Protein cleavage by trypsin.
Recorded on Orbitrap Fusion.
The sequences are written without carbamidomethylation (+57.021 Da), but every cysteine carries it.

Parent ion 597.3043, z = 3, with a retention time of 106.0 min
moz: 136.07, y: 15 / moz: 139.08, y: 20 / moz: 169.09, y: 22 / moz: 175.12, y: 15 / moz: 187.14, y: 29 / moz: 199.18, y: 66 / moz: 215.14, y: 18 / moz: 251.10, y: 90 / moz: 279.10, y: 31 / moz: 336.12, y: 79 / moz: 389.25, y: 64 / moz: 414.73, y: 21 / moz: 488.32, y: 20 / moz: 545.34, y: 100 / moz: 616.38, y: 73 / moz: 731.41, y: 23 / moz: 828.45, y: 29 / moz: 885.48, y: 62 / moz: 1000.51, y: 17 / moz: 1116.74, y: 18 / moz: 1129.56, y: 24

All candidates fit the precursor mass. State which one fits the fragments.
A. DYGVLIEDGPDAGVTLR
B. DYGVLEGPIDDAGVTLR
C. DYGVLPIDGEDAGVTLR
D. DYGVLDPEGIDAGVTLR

A
How many b and y ions match? 13 for A, 8 for B, 8 for C and 8 for D.

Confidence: very strong, 99%
Peak assignments: 136.07 Y immonium, 175.12 y1+, 187.14 internal TL-CO, 215.14 internal TL, 251.10 a2+, 279.10 b2+, 336.12 b3+, 389.25 y3+, 414.73 y8++, 488.32 y4+, 545.34 y5+, 616.38 y6+, 731.41 y7+, 828.45 y8+, 885.48 y9+, 1000.51 y10+, 1129.56 y11+